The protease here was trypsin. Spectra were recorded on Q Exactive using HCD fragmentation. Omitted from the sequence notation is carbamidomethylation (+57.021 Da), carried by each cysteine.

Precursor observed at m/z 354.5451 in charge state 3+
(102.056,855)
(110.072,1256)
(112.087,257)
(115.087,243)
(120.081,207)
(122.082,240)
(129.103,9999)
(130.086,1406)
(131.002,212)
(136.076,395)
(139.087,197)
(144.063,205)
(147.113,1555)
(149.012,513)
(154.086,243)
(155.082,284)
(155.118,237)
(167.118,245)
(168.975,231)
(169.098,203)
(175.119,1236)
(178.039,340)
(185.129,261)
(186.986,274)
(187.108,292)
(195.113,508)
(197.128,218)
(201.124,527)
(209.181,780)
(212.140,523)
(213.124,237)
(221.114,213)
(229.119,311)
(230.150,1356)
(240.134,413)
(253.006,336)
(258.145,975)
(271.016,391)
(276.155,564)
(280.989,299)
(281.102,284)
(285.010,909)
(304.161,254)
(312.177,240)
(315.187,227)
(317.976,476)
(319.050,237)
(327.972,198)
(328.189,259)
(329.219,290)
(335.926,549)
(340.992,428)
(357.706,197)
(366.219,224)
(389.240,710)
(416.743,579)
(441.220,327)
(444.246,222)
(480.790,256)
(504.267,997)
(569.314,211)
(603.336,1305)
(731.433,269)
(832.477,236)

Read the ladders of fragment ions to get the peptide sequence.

The precursor has m/z 354.5451 and charge 3+, which gives a neutral mass of 1060.613 Da.

y ions read from the C-terminal end; the starting point is water plus a proton (19.018):
y1 147.113: +128.095 = K
y2 276.155: +129.042 = E
y3 389.240: +113.085 = L/I
y4 504.267: +115.027 = D
y5 603.336: +99.069 = V
y6 731.433: +128.097 = K
y7 832.477: +101.044 = T
What remains between the final y ion and the whole peptide (MH+)? 229.14 = a gap consistent with K + T

From these steps alone: [229.14]TKVDLEK. L stands for leucine or isoleucine, which have the same mass.

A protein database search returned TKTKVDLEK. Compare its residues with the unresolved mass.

Gap 229.14 -> TK (229.143)
Peptide mass: 1060.613 Da (calculated).

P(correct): 99%
Interpreted peaks: {"129.10": "y1-H2O", "147.11": "y1", "130.09": "y1-NH3", "230.15": "b2", "603.34": "y5", "504.27": "y4", "258.15": "y2-H2O", "102.06": "imm E", "389.24": "y3", "416.74": "y7^2+", "276.16": "y2", "212.14": "b2-H2O", "329.22": "int(TKV)", "731.43": "y6", "328.19": "b6-H2O^2+", "480.79": "y8^2+", "213.12": "b2-NH3", "832.48": "y7", "366.22": "y6^2+", "444.25": "int(TKVD)", "357.71": "y6-NH3^2+"}